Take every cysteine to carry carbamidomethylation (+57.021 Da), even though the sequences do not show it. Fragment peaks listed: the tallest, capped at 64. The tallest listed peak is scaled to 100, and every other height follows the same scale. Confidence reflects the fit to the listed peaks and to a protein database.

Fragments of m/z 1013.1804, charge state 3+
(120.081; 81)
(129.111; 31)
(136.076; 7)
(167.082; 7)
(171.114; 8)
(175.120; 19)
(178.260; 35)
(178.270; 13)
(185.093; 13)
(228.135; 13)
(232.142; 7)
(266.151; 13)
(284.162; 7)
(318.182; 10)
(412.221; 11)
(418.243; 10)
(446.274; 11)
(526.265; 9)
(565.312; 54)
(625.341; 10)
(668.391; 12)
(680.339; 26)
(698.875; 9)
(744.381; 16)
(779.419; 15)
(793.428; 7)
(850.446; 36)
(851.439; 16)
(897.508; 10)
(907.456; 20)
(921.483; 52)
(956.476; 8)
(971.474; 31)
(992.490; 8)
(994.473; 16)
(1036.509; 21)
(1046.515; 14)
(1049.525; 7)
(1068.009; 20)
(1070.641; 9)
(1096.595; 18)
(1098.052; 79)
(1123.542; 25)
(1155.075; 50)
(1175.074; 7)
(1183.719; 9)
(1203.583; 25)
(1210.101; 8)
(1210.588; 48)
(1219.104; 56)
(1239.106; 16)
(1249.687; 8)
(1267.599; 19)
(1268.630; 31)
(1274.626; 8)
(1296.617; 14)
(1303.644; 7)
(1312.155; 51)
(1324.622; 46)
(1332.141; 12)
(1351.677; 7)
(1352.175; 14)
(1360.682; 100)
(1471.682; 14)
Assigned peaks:
175.12 → y(1)+ +R
232.14 → y(2)+ +G
418.24 → y(4)+ +SV
565.31 → y(5)+ +F
680.34 → y(6)+ +D
793.43 → y(7)+ +I
850.45 → y(8)+ +G
921.48 → y(9)+ +A
1036.51 → y(10)+ +D
1123.54 → y(11)+ +S
1267.60 → y(13)+ +GS
1324.62 → y(14)+ +G
1471.68 → y(15)+ +F
971.47 → y(19)++
1049.53 → y(20)++ +R
1098.05 → y(21)++ +P
1155.08 → y(22)++ +N
1219.10 → y(23)++ +Q
1268.63 → y(24)++ +V
1312.16 → y(25)++ +S
1360.68 → y(26)++ +P
907.46 → y(26)+++
956.48 → y(27)+++ +F
171.11 → b(2)+ +LG
318.18 → b(3)+ +F
1096.60 → b(10)+
1210.10 → y(23)-H2O++
1303.64 → y(25)-NH3++
1351.68 → y(26)-H2O++
1352.18 → y(26)-NH3++
167.08 → internal PS-H2O
185.09 → internal PS
228.14 → internal VQ
266.15 → internal PSV-H2O
284.16 → internal PSV
412.22 → internal PSVQ
526.27 → internal PSVQN
120.08 → imm F
136.08 → imm Y
Assignment: LGFPSVQNPRPPLYFGGSSDAGIDFSVGR - 0.99
Formula: C138H205N37O41 | Calculated monoisotopic mass: 3036.5094 Da | Error: +3.3 ppm | Explained intensity: 72% | Source protein: Alkanesulfonate monooxygenase (ssuD, Q2K7H6) | Position in protein: 167-195 | Taxon: Rhizobium etli | Residues the ladder does not order: L1-G2, P11-Y14, G17-S18, S26-V27

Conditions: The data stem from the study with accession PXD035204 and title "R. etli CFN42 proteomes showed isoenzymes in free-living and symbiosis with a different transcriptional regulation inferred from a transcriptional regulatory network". Biological source: Rhizobium etli CFN 42. Comparative proteomics of Rhizobium etli CFN42 grown free-living for 6 h in ammonium-succinate minimal medium versus bacteroids isolated from Phaseolus vulgaris nodules at 18 days post-inoculation. Protein profiles were used to identify condition-specific isoenzymes and to infer transcriptional regulatory networks for each state. Sample conditions: strain: CFN42; material: bacteroids from root nodules; setting: symbiosis with Phaseolus vulgaris; time: 18 days post-inoculation. Proteins were digested with trypsin. Instrument used: LTQ. Fragmentation used: HCD.